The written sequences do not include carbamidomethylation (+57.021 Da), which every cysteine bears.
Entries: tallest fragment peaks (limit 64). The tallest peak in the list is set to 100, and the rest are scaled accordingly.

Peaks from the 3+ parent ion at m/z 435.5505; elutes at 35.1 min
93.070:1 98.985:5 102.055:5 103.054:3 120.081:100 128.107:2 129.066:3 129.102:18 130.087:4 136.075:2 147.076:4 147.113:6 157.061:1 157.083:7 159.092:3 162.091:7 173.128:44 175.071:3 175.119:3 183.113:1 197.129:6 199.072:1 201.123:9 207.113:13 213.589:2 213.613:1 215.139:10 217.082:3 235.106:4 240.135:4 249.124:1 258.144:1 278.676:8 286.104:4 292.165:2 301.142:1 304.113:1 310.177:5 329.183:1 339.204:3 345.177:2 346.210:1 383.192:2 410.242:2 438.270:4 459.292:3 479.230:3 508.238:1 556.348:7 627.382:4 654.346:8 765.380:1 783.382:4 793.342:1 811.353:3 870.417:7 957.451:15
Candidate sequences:
#1 FSISSESEKYK (almost certain)
Modified residues: none
Monoisotopic mass: 1303.6296 Da
Mass error: +0.1 ppm
Cleavages seen: 8 of 10
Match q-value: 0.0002
Residues whose order the peaks leave open: F1-S2, S7-E8
Fragment matches:
| m/z | ion |
|---|---|
| 102.055 | immonium E |
| 120.081 | immonium F |
| 129.102 | y1-H2O |
| 130.087 | y1-NH3 |
| 136.075 | immonium Y |
| 147.076 | y2-NH3++ |
| 147.113 | y1 |
| 157.061 | int. SS-H2O |
| 173.128 | int. SI-CO |
| 175.071 | int. SS |
| 183.113 | int. SI-H2O |
| 199.072 | int. SE-H2O |
| 201.123 | int. SI |
| 207.113 | a2 |
| 217.082 | int. SE |
| 235.106 | b2 |
| 240.135 | int. EK-H2O |
| 258.144 | int. EK |
| 286.104 | int. SSE-H2O |
| 292.165 | y2-H2O |
| 304.113 | int. SSE |
| 310.177 | y2 |
| 345.177 | int. SEK |
| 383.192 | y6-H2O++ |
| 438.270 | y3 |
| 479.230 | y8++ |
| 508.238 | int. SEKY |
| 654.346 | y5 |
| 765.380 | y6-H2O |
| 783.382 | y6 |
| 870.417 | y7 |
| 957.451 | y8 |

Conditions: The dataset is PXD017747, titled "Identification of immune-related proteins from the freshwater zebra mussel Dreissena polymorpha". organism=Dreissena polymorpha. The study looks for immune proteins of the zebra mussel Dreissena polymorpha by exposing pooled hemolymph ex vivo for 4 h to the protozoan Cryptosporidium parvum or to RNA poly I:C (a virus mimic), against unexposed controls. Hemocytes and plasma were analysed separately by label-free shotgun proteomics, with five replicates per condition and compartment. The proteins underwent trypsin digestion. Recorded on Q Exactive HF.